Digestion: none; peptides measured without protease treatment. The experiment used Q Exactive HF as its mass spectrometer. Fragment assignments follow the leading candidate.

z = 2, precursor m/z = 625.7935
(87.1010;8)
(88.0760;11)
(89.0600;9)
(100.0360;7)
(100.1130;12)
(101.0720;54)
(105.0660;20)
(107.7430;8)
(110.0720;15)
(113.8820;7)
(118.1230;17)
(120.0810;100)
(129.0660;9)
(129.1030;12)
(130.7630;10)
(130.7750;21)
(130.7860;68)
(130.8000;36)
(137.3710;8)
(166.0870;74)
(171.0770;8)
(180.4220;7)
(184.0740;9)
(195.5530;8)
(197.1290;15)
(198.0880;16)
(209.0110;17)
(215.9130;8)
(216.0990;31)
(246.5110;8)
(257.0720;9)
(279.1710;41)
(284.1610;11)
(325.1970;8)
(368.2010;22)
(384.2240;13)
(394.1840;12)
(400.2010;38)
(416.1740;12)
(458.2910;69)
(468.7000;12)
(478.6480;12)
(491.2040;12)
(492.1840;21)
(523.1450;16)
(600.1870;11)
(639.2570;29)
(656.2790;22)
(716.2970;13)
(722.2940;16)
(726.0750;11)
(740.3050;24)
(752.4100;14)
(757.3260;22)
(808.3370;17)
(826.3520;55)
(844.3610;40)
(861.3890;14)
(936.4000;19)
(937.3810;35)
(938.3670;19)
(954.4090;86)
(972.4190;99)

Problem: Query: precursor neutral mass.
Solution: Computed: 1249.572 Da. Method: (m/z − 1.00728) × 2.

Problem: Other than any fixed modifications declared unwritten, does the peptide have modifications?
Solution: No, none.

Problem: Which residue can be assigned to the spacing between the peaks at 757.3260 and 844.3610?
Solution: Spacing 87.0350 -> serine (S), residue mass 87.0320.

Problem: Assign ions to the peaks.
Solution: a1 at 101.0720, imm. H at 110.0720, imm. F at 120.0810, y1 at 166.0870, internal SQ-H2O at 198.0880, internal SQ at 216.0990, y2 at 279.1710, b3 at 394.1840, b4-H2O at 491.2040, b4-NH3 at 492.1840, b5-NH3 at 639.2570, b5 at 656.2790, b6-NH3 at 740.3050, b6 at 757.3260, b7-H2O at 826.3520, b7 at 844.3610, b8-H2O at 954.4090, b8 at 972.4190

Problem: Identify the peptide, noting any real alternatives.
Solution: QQHDFTSQIF
ID confidence: almost certain
Alternatives: none in contention

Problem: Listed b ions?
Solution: b3, b5, b6, b7 and b8.

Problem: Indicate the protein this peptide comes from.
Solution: Transducin-like enhancer protein 1 (TLE1, Q04724), residues 652 to 661; number of other genes with the same peptide: 2.

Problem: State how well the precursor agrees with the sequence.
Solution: Using the theoretical m/z of 625.7937, one obtains an error of -0.2 ppm.

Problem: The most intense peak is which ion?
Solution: m/z 120.0810 is imm. F: the immonium ion of phenylalanine.